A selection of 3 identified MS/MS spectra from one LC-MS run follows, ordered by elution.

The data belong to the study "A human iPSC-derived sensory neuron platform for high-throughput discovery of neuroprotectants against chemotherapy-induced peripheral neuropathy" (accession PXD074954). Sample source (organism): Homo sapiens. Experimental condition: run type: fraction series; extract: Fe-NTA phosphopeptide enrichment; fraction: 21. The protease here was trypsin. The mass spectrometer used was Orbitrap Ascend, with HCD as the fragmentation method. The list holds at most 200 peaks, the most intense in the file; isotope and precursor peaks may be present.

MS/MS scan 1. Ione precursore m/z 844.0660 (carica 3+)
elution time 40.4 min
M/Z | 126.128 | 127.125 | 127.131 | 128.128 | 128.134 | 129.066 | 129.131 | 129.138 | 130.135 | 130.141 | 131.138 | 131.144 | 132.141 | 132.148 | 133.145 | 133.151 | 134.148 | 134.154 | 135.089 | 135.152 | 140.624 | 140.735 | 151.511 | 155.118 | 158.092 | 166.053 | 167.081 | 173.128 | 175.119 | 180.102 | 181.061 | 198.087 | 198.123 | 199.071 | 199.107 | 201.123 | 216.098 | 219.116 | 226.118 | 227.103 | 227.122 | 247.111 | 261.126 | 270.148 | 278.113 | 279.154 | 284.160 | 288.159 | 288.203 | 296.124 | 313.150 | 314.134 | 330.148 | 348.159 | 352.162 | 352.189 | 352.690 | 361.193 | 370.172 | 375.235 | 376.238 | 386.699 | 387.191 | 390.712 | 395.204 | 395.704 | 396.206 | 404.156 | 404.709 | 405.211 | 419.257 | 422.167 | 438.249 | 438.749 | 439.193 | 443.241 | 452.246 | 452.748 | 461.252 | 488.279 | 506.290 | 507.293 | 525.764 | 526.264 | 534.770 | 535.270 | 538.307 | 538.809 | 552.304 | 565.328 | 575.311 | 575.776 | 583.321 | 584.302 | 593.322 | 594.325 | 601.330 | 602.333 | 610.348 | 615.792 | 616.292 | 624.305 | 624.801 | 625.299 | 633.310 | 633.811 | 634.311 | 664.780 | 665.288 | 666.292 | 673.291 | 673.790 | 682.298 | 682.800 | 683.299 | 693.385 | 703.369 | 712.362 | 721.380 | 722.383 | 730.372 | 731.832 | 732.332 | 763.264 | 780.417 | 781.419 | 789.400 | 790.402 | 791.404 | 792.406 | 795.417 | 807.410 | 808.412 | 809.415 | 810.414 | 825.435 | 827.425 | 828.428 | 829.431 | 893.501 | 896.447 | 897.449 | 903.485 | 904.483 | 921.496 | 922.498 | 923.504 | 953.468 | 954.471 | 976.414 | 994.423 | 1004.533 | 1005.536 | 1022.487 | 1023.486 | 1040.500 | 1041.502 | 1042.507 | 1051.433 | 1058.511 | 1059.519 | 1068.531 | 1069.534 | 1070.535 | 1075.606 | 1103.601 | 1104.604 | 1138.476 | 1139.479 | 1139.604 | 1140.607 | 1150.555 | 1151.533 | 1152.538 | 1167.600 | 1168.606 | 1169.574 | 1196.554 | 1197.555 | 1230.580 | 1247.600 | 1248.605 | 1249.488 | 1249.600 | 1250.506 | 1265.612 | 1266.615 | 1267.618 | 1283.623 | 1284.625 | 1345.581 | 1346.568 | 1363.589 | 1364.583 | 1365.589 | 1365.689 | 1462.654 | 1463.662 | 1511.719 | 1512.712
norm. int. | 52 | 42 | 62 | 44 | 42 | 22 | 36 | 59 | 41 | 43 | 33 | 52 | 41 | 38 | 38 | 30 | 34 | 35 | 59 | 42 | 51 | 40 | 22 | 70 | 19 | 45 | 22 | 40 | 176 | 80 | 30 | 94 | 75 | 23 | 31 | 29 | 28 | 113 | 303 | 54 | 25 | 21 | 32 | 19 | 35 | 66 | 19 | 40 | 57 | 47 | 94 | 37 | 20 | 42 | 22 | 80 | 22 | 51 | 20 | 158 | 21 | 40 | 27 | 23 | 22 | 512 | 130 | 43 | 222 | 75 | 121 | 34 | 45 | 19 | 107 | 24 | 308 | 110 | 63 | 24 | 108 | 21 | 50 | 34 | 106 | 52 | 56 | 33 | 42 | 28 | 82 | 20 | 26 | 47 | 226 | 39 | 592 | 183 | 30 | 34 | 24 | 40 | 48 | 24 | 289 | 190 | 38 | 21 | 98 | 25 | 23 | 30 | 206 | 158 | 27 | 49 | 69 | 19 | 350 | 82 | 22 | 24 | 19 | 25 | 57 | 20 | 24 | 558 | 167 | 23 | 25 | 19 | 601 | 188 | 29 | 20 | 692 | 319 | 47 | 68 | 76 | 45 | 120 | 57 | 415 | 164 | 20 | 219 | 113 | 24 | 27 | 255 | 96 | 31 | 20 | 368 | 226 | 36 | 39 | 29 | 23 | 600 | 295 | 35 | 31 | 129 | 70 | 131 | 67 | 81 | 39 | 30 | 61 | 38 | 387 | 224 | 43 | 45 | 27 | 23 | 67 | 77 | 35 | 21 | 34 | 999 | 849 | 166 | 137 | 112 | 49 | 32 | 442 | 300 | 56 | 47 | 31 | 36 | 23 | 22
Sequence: (tmtpro)-NSSQSLM(ox)VPQSGS(ph)PEPESIR, 99%
Modifications: a TMTpro tag on the N-terminus, oxidation on M7 and phosphorylation on S13 | Bonds covered: 16 of 19 | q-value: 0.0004 | Species: Homo sapiens
Ion assignments: 126.128: reporter; 127.125: reporter; 127.131: reporter; 128.128: reporter; 128.134: reporter; 129.131: reporter; 129.138: reporter; 130.135: reporter; 130.141: reporter; 131.138: reporter; 131.144: reporter; 132.141: reporter; 132.148: reporter; 133.145: reporter; 133.151: reporter; 134.148: reporter; 134.154: reporter; 135.152: reporter; 158.092: y1-NH3+; 173.128: SL-CO internal; 175.119: y1+; 198.087: SQ-H2O internal; 198.123: PQ-CO internal; 199.107: PE-CO internal; 201.123: SL internal; 216.098: SQ internal; 219.116: M(ox)V-CO internal; 226.118: PQ internal; 227.103: PE internal; 227.122: PQ internal iso1; 247.111: M(ox)V internal; 261.126: LM(ox) internal; 288.203: y2+; 296.124: PES-H2O internal; 313.150: PQS internal; 314.134: PES internal; 330.148: SLM(ox)-H2O internal; 348.159: SLM(ox) internal; 370.172: PQSG internal; 375.235: y3+; 376.238: y3+ iso1; 419.257: b1+; 488.279: b2-H2O+; 506.290: b2+; 507.293: b2+ iso1; 565.328: a3+; 575.311: b3-H2O+; 583.321: y5-H2O+; 584.302: y5-NH3+; 593.322: b3+; 594.325: b3+ iso1; 601.330: y5+; 602.333: y5+ iso1; 633.310: y12-H3PO4++; 633.811: y12-H3PO4++ iso1; 634.311: y12-H3PO4++ iso2; 673.291: y12-H2O++; 673.790: y12-NH3++; 682.298: y12++; 682.800: y12++ iso1; 683.299: y12++ iso2; 693.385: a4+; 703.369: b4-H2O+; 712.362: y6-H2O+; 721.380: b4+; 722.383: b4+ iso1; 730.372: y6+; 731.832: y13++; 732.332: y13++ iso1; 780.417: a5+; 781.419: a5+ iso1; 790.402: b5-H2O+; 791.404: b5-H2O+ iso1; 792.406: b5-H2O+ iso2; 808.412: b5+; 809.415: b5+ iso1; 810.414: b5+ iso2; 827.425: y7+; 828.428: y7+ iso1; 829.431: y7+ iso2; 893.501: a6+; 896.447: y8-H3PO4+; 897.449: y8-H3PO4+ iso1; 903.485: b6-H2O+; 904.483: b6-H2O+ iso1; 921.496: b6+; 922.498: b6+ iso1; 923.504: b6+ iso2; 953.468: y9-H3PO4+; 954.471: y9-H3PO4+ iso1; 976.414: y8-H2O+; 994.423: y8+; 1004.533: b7-CH4SO+; 1005.536: b7-CH4SO+ iso1; 1040.500: y10-H3PO4+; 1041.502: y10-H3PO4+ iso1; 1042.507: y10-H3PO4+ iso2; 1068.531: b7+; 1069.534: b7+ iso1; 1070.535: b7+ iso2; 1103.601: b8-CH4SO+; 1104.604: b8-CH4SO+ iso1; 1138.476: y10+; 1139.479: y10+ iso1; 1139.604: a8+; 1140.607: a8+ iso1; 1167.600: b8+; 1168.606: b8+ iso1; 1265.612: y12-H3PO4+; 1266.615: y12-H3PO4+ iso1; 1267.618: y12-H3PO4+ iso2; 1345.581: y12-H2O+; 1363.589: y12+; 1364.583: y12+ iso1; 1365.589: y12+ iso2; 1462.654: y13+; 1463.662: y13+ iso1; 1511.719: y14-H3PO4+; 1512.712: y14-H3PO4+ iso1

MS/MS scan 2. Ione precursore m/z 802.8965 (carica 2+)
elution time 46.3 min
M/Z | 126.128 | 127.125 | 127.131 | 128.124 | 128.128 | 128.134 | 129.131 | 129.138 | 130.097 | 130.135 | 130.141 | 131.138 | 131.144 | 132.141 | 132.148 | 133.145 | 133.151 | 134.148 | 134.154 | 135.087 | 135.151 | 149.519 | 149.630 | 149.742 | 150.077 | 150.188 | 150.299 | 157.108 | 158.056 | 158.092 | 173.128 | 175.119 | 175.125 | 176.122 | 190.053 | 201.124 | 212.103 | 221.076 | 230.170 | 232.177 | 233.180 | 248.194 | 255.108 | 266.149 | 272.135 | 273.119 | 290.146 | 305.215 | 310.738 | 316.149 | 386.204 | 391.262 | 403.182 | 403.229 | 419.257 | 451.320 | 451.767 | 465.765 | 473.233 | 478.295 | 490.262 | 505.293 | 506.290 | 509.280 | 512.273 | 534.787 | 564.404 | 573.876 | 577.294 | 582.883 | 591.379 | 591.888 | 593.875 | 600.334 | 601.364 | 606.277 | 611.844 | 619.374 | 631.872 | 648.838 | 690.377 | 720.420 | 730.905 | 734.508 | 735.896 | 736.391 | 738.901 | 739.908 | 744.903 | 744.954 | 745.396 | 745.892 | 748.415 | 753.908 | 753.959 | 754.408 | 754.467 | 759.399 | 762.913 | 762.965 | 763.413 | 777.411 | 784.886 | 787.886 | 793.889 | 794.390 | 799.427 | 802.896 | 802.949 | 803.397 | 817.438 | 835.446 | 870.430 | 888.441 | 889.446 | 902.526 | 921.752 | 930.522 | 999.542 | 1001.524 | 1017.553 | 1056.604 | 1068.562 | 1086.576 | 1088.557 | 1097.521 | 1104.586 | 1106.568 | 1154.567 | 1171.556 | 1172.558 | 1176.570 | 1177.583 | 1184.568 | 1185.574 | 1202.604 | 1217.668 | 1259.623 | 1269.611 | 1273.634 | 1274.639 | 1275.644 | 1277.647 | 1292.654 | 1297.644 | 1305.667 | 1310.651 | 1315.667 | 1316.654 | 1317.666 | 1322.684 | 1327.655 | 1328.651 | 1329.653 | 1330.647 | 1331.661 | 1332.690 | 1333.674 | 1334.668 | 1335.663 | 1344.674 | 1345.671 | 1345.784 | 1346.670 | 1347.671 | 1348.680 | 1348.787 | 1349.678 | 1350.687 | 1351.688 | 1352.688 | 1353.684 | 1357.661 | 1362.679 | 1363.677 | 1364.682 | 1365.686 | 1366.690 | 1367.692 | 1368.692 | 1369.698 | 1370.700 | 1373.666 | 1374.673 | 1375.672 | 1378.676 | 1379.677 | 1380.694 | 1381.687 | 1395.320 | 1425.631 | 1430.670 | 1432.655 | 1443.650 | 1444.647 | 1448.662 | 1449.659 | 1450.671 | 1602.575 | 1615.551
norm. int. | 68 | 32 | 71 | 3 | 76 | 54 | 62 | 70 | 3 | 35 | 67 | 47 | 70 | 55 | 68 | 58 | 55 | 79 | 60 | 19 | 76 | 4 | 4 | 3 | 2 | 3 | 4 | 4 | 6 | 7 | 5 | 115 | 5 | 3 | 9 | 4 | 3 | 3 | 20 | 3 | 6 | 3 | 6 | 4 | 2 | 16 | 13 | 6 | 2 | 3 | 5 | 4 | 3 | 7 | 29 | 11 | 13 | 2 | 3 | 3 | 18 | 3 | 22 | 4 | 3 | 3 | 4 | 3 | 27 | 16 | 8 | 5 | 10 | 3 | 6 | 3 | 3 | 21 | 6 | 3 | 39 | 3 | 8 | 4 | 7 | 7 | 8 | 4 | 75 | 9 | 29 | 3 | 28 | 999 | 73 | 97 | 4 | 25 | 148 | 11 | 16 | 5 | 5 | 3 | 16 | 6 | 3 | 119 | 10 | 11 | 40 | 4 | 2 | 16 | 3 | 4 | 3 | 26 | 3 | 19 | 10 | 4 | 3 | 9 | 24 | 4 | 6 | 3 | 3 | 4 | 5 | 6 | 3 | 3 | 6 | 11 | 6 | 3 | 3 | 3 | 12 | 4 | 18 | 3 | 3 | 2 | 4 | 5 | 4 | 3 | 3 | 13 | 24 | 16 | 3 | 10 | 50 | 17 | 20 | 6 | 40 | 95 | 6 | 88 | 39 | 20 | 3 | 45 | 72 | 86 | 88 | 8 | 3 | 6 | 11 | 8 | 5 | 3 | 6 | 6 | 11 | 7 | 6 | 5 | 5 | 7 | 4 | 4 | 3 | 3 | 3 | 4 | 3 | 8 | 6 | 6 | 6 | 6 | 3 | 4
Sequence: (tmtpro)-NSLES(ph)ISSIDR, 99%
Modifications: a TMTpro tag on the N-terminus and phosphorylation on S5 | Bonds covered: 10 of 10 | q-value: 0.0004 | Species: Homo sapiens
Ion assignments: 126.128: reporter; 127.125: reporter; 127.131: reporter; 128.124: reporter; 128.128: reporter; 128.134: reporter; 129.131: reporter; 129.138: reporter; 130.135: reporter; 130.141: reporter; 131.138: reporter; 131.144: reporter; 132.141: reporter; 132.148: reporter; 133.145: reporter; 133.151: reporter; 134.148: reporter; 134.154: reporter; 135.151: reporter; 157.108: y1-H2O+; 158.092: y1-NH3+; 173.128: SL-CO internal; 175.119: y1+; 176.122: y1+ iso1; 201.124: SL internal; 272.135: y2-H2O+; 273.119: y2-NH3+; 290.146: y2+; 305.215: cleaved tag; 316.149: SID internal; 386.204: y3-NH3+; 391.262: a1+; 403.182: SSID internal; 403.229: y3+; 419.257: b1+; 473.233: y4-NH3+; 478.295: a2+; 490.262: y4+; 506.290: b2+; 577.294: y5+; 591.379: a3+; 601.364: b3-H2O+; 619.374: b3+; 690.377: y6+; 720.420: a4+; 748.415: b4+; 753.908: prec-H3PO4++; 754.408: prec-H3PO4++ iso1; 759.399: y7-H3PO4+; 793.889: prec-H2O++; 794.390: prec-H2O++ iso1; 802.896: prec++; 803.397: prec++ iso1; 817.438: b5-H3PO4+; 888.441: y8-H3PO4+; 889.446: y8-H3PO4+ iso1; 930.522: b6-H3PO4+; 1001.524: y9-H3PO4+; 1017.553: b7-H3PO4+; 1088.557: y10-H3PO4+; 1097.521: b7-H2O+; 1104.586: b8-H3PO4+; 1217.668: b9-H3PO4+; 1297.644: b9-H2O+; 1332.690: b10-H3PO4+; 1430.670: b10+

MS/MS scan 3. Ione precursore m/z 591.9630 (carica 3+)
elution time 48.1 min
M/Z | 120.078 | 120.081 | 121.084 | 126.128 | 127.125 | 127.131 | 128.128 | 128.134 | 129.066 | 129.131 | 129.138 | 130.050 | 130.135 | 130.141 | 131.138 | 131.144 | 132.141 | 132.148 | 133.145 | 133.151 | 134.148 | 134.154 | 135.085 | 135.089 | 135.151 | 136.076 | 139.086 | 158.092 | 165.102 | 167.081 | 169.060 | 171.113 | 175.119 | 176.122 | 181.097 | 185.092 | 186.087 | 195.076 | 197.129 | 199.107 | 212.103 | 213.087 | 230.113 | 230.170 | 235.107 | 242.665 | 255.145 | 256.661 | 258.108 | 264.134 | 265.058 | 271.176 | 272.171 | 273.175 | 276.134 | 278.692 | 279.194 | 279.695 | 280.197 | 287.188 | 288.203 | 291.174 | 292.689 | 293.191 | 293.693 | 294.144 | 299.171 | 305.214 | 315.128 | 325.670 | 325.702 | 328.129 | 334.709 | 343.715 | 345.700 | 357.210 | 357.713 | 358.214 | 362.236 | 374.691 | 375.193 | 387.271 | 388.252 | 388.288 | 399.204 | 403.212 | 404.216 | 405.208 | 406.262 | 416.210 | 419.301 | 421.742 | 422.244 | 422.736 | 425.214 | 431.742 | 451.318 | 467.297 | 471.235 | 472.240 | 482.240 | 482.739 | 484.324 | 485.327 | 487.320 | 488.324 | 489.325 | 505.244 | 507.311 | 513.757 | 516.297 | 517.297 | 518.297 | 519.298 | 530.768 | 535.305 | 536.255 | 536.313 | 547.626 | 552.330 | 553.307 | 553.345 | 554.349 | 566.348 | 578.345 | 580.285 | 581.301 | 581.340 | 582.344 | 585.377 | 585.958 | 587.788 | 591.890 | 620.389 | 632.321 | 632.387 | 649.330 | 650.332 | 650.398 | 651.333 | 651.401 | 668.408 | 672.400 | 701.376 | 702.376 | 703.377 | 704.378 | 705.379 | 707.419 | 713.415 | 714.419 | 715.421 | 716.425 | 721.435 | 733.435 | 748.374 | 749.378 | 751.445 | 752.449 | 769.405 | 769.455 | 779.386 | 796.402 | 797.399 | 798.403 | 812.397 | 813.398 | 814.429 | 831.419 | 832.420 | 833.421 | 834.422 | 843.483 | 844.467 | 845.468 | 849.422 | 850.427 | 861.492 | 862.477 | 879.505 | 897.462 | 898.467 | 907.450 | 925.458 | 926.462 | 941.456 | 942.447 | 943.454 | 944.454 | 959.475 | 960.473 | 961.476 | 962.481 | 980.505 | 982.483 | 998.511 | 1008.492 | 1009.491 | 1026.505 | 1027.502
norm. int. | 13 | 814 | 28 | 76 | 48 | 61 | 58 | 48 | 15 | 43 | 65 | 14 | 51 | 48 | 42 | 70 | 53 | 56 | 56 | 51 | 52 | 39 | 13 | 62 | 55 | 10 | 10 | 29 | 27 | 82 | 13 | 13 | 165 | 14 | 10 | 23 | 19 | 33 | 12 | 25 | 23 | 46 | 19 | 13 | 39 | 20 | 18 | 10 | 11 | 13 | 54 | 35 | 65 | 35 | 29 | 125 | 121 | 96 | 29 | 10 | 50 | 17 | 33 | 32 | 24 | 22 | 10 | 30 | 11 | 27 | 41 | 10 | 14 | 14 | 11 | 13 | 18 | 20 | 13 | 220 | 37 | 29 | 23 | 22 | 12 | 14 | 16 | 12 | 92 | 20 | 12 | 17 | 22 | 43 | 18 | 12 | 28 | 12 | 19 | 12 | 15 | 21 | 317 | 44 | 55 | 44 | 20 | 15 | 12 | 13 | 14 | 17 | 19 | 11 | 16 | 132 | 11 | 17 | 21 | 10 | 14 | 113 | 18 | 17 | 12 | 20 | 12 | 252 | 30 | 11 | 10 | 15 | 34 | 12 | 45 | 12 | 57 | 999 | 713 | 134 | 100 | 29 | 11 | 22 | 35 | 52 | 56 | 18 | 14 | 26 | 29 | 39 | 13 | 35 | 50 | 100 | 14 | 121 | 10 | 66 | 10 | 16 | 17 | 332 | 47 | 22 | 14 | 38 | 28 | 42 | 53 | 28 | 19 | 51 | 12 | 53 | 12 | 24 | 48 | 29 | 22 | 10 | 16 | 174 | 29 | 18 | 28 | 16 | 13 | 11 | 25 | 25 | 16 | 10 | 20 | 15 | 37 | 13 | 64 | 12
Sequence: (tmtpro)-TEDFQTPS(ph)PVLR, 99%
Modifications: a TMTpro tag on the N-terminus and phosphorylation on S8 | Bonds covered: 10 of 11 | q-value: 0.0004 | Species: Homo sapiens
Ion assignments: 120.081: imm. F; 121.084: imm. F iso1; 126.128: reporter; 127.125: reporter; 127.131: reporter; 128.128: reporter; 128.134: reporter; 129.131: reporter; 129.138: reporter; 130.135: reporter; 130.141: reporter; 131.138: reporter; 131.144: reporter; 132.141: reporter; 132.148: reporter; 133.145: reporter; 133.151: reporter; 134.148: reporter; 134.154: reporter; 135.151: reporter; 158.092: y1-NH3+; 171.113: TP-CO internal; 175.119: y1+; 176.122: y1+ iso1; 181.097: TP-H2O internal; 197.129: PV internal; 199.107: TP internal; 212.103: QT-H2O internal; 230.113: QT internal; 242.665: y4++; 265.058: PS(ph) internal; 271.176: y2-NH3+; 276.134: FQ internal; 288.203: y2+; 305.214: cleaved tag; 325.702: y6-H3PO4++; 374.691: y6++; 375.193: y6++ iso1; 387.271: y3+; 406.262: b1+; 416.210: y7-H2O++; 425.214: y7++; 467.297: y4-NH3+; 484.324: y4+; 485.327: y4+ iso1; 507.311: a2+; 517.297: b2-H2O+; 535.305: b2+; 553.345: y5-H3PO4+; 554.349: y5-H3PO4+ iso1; 585.958: prec-H2O+++; 632.321: b3-H2O+; 650.332: b3+; 650.398: y6-H3PO4+; 651.333: b3+ iso1; 651.401: y6-H3PO4+ iso1; 748.374: y6+; 749.378: y6+ iso1; 751.445: y7-H3PO4+; 752.449: y7-H3PO4+ iso1; 769.405: a4+; 779.386: b4-H2O+; 797.399: b4+; 798.403: b4+ iso1; 831.419: y7-H2O+; 849.422: y7+; 850.427: y7+ iso1; 879.505: y8-H3PO4+; 897.462: a5+; 898.467: a5+ iso1; 907.450: b5-H2O+; 925.458: b5+; 926.462: b5+ iso1; 959.475: y8-H2O+; 998.511: a6+; 1008.492: b6-H2O+; 1009.491: b6-H2O+ iso1; 1026.505: b6+; 1027.502: b6+ iso1